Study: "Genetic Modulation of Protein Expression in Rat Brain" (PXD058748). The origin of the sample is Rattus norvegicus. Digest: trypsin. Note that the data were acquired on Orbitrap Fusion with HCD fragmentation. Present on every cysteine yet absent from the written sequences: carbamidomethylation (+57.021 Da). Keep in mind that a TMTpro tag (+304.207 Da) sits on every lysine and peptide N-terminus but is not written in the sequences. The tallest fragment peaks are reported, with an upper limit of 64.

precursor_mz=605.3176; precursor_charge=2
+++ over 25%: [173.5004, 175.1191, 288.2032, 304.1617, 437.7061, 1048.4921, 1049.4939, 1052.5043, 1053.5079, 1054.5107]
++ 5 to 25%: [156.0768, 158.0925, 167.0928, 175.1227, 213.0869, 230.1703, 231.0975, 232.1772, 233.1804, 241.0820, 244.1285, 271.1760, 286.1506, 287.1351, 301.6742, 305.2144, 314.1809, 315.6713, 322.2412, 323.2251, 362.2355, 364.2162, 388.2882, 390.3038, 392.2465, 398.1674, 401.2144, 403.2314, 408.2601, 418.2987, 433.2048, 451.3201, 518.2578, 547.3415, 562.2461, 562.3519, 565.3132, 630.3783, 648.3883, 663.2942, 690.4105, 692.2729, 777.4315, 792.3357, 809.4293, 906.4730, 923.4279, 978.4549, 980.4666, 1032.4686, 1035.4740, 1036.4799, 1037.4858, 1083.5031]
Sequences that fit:
#1 LETEEER (very high, 99%)
PTMs: only the fixed ones; Precursor mass error: -0.2 ppm; Share of listed intensity explained: 33%; Bonds covered: 6 of 6; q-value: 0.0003; Protein: Beta-adrenergic receptor kinase 1 (Grk2, P26817); Order not shown by the fragments: none
Fragment matches: 175.1191: y(1)+; 304.1617: y(2)+; 158.0925: y(1)-NH3+; 305.2144: tag ion; 418.2987: b(1)+; 663.2942: y(5)+; 777.4315: b(4)+; 906.4730: b(5)+; 433.2048: y(3)+; 648.3883: b(3)+; 547.3415: b(2)+; 792.3357: y(6)+; 390.3038: a(1)+; 287.1351: y(2)-NH3+; 630.3783: b(3)-H2O+; 286.1506: y(2)-H2O+; 562.2461: y(4)+